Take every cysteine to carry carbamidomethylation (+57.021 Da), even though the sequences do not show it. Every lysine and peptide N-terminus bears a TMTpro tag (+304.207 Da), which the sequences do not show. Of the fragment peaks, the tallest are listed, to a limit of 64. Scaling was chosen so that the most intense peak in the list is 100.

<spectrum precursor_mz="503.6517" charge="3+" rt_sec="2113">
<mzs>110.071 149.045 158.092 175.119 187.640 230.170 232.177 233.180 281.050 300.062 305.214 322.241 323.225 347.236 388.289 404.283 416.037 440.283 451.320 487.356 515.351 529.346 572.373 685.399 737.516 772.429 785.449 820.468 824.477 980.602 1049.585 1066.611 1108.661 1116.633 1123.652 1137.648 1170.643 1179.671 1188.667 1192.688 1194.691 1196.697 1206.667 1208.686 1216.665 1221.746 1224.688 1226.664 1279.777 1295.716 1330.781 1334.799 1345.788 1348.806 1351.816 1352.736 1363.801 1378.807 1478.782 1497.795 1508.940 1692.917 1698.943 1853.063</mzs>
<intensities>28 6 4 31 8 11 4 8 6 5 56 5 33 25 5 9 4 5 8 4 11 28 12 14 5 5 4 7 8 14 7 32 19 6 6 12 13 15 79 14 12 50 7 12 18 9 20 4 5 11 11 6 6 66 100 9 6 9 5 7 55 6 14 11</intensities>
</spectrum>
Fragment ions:
175.119  y1+ +R
529.346  y4+ +QLL
772.429  y6+ +QD
737.516  b1+ +K
980.602  b3+ +QD
1108.661  b4+ +Q
1221.746  b5+ +L
158.092  y1-NH3+
1508.940  parent+
305.214  tag ion
Proposed peptides:
#1 KQDQLLR	highly likely, 90%
Modified residues: only the fixed ones; Chemical formula: C54[13C]14H119N15[15N]4O18; Precursor error: +0.1 ppm; Matched intensity: 22%; Bond coverage: 5 of 6; Order not fixed by the main ion series: Q2-D3

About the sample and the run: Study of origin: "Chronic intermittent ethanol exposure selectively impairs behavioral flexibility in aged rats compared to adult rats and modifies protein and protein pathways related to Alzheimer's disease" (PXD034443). Species sampled: Rattus norvegicus. Experimental condition: material: hippocampus; time: aged (70 weeks old at start); tmt mix: ethanol gavage and water gavage rats; fraction: 9. Proteins were cut into peptides with trypsin. The experiment used Q Exactive HF as its mass spectrometer.